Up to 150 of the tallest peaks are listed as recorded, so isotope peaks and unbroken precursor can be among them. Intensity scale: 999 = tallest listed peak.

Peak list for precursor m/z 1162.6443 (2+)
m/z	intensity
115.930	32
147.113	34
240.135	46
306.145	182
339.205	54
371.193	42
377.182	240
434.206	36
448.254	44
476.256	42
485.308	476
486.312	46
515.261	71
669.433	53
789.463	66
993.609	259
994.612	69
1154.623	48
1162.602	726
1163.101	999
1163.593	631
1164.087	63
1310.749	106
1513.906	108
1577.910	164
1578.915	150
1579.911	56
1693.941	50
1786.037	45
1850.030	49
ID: SFAAVGVDPAVM(+15.99)GIGPAVAIPAAVK - very likely, 90%
Molecular formula: C106H174N26O30S
Monoisotopic mass: 2323.2610 Da
Error: +5.6 ppm
Share of listed intensity explained: 45%
Bond coverage: 8 of 24
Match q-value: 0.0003
Taxon: Solanum lycopersicum
Residues the ladder does not order: S1-A3, V5-D8, P9-V11, M12-I14, G15-V18, A19-I20, P21-V24
Peaks accounted for:
y_1: 147.113
y_5: 485.308
y_7: 669.433
y_11: 993.609
y_14: 1310.749
y_17: 1577.910
y_17^2: 789.463
b_3: 306.145
b_4: 377.182
y_17-CH4SO: 1513.906
b_6-H2O: 515.261
int(PAA): 240.135
int(IGPA): 339.205
int(VGVD): 371.193
y_5 M+1: 486.312
y_11 M+1: 994.612
y_17 M+1: 1578.915
y_17 M+2: 1579.911

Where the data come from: Derived from Solanum lycopersicum. The sample: strain: Micro-Tom; material: stamens from 10 mm floral buds. Proteins were cut into peptides with trypsin. Mass spectrometer: Q Exactive.